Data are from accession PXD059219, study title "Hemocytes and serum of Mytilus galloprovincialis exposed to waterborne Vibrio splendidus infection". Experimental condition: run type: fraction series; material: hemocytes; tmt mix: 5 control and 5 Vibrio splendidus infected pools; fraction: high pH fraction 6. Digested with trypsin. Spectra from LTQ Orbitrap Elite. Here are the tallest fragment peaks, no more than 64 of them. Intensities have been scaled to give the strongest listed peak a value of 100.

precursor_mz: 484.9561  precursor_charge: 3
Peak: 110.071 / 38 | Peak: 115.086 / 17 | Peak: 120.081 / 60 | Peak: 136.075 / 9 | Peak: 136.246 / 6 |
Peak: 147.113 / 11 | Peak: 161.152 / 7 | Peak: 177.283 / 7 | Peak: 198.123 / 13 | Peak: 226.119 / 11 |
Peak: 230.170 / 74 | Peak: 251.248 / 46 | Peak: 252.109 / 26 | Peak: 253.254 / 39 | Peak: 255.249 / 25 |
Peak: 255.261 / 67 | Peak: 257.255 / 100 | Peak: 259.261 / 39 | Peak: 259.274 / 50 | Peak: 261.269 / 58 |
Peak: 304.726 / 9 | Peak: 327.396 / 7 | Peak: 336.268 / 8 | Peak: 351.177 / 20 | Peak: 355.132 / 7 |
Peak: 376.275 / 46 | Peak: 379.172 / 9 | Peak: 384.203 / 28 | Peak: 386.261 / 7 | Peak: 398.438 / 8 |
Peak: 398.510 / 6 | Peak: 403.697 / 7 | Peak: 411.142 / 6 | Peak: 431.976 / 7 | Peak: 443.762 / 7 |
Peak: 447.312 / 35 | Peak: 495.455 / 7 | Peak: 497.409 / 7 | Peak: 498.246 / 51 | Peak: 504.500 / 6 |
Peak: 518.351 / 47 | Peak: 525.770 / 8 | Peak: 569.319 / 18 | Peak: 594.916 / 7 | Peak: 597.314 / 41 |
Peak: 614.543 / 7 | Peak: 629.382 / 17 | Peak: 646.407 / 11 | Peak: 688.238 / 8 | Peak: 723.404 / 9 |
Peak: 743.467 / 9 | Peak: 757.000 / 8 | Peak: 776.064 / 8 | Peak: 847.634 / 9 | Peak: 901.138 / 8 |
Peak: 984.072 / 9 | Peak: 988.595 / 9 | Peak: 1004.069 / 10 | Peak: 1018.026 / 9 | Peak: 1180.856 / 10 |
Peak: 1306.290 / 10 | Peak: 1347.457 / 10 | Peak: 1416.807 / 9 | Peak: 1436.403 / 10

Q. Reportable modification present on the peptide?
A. Yes: a TMT 6/10/11-plex tag on K11.

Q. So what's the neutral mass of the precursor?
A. In daltons, 1451.846, from (m/z − 1.00728) × 3.

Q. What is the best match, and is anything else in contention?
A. FVHNVLPQAAK[+229.1629] [0.99]

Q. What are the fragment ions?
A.
ion	m/z
y1	376.275
y2	447.312
y3	518.351
y4	646.407
y5	743.467
b3	384.203
b4	498.246
b5	597.314
y4-NH3	629.382
a5	569.319
internal VHN	351.177
imm H	110.071
imm F	120.081
intact tag	230.170

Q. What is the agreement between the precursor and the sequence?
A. The theoretical value, m/z 484.9557, yields a relative error of +0.9 ppm.

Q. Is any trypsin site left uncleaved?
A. None.

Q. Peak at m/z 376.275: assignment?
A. Assignment for m/z 376.275: y1, i.e. the last residue (K), charge 1+.

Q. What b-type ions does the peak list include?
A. b3, b4 and b5.